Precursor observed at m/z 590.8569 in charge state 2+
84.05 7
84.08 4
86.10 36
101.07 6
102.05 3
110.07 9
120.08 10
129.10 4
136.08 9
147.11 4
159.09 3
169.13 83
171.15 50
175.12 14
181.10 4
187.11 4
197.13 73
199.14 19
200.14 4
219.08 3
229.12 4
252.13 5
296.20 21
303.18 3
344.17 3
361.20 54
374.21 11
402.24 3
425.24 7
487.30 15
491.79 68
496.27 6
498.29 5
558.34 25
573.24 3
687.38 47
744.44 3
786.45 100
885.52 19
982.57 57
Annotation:
ion	m/z
y1	175.12
y2	303.18
y3	374.21
y4	487.30
y5	558.34
y6	687.38
y7	786.45
y8	885.52
y9	982.57
y9(2+)	491.79
b2	199.14
b3	296.20
a2	171.15
internal VP-CO	169.13
internal VP	197.13
internal VE	229.12
internal PVVE	425.24
internal PVVEA	496.27
immonium E-H2O	84.05
immonium L/I	86.10
immonium Q	101.07
immonium E	102.05
ID: VVPVVEALAQR, confident, 99%
Modified residues: none; Theoretical neutral mass: 1179.6976 Da; Precursor error: +1.4 ppm; Protein: Dihydropteroate synthase (folP, A0A6L9JLY0); Residues: 78-88; Protein's organism: Photorhabdus laumondii; Neutral mass: 1179.699 Da; Residues whose order the peaks leave open: none

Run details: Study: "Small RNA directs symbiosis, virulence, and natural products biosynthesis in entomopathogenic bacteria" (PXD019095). The material is from Photorhabdus laumondii. The enzyme used for digestion was trypsin. The data come from Q Exactive.